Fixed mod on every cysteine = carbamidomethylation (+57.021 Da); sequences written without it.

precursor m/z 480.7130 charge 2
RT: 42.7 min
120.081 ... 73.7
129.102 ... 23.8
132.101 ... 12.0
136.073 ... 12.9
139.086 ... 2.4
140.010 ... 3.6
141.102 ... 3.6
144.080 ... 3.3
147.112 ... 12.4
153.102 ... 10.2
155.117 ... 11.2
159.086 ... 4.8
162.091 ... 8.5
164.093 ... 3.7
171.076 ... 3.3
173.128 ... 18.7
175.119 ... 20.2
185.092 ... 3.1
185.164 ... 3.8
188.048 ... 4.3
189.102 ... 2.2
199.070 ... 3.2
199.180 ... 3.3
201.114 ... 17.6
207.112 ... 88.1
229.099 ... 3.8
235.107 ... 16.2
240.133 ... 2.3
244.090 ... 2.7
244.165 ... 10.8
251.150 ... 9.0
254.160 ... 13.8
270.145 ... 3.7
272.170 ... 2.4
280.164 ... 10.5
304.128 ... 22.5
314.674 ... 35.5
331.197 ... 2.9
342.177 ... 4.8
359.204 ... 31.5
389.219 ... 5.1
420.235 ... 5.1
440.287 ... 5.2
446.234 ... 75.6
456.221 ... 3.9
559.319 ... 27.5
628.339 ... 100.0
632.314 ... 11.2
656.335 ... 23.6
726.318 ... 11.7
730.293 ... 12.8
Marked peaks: y1 = 175.12 | y3 = 359.20 | y4 = 446.23 | y5 = 559.32 | y5++ = 280.16 | y6 = 726.32 | b2 = 235.11 | y3-NH3 = 342.18 | y6-H3PO4 = 628.34 | y6-H3PO4++ = 314.67 | b3-H3PO4 = 304.13 | a2 = 207.11 | SP internal = 185.09 | imm(F) = 120.08
Best candidate: SFS(+79.97)ISPSR (prob. 0.99)
Modified residues: phosphorylation on S3
Molecular formula: C38H62N11O16P
Error: +0.1 ppm
Backbone bonds with an ion: 5 of 7
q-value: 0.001
Protein: Protein SON (SON, P18583)
Order not shown by the fragments: S1-F2, P6-S7

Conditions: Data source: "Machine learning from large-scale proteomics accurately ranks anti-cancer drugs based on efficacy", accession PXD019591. The sample under study is from Homo sapiens. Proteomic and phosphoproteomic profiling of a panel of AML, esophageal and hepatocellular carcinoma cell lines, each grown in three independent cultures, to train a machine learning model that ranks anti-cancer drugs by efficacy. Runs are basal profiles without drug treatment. Experimental condition: material: cancer cell line. Proteins were proteolysed with trypsin. Instrument: Q Exactive Plus.